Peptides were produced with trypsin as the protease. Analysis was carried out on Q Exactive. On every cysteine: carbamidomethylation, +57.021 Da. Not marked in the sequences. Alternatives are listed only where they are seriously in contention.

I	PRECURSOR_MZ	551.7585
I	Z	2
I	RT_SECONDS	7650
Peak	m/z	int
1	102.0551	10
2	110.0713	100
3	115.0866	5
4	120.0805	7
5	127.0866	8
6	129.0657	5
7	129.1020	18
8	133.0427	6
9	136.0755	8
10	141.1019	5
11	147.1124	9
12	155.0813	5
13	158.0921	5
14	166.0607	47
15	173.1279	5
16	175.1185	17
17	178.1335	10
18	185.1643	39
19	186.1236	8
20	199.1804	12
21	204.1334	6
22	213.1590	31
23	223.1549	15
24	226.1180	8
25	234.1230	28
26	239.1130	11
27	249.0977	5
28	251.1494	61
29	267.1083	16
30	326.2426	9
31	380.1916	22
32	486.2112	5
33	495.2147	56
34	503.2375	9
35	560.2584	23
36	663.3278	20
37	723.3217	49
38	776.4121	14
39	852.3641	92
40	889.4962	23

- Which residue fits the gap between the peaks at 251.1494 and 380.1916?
  Measured gap 129.0422 versus residue mass 129.0426: a match to glutamate (E).

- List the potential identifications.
  IHEYGPACR
Conf.: 0.99

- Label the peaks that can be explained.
  y1 175.1185, y4 503.2375, y5 560.2584, y6 723.3217, y7 852.3641, y8(2+) 495.2147, b2 251.1494, b3 380.1916, y1-NH3 158.0921, y4-NH3 486.2112, a2 223.1549, int(GP-CO) 127.0866, int(GP) 155.0813, int(GPA) 226.1180, int(HE-CO) 239.1130, int(HE-H2O) 249.0977, int(HE) 267.1083, imm E 102.0551, imm H 110.0713, imm C(cam) 133.0427, imm Y 136.0755

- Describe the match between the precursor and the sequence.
  The expected m/z is 551.7586, making the error -0.1 ppm.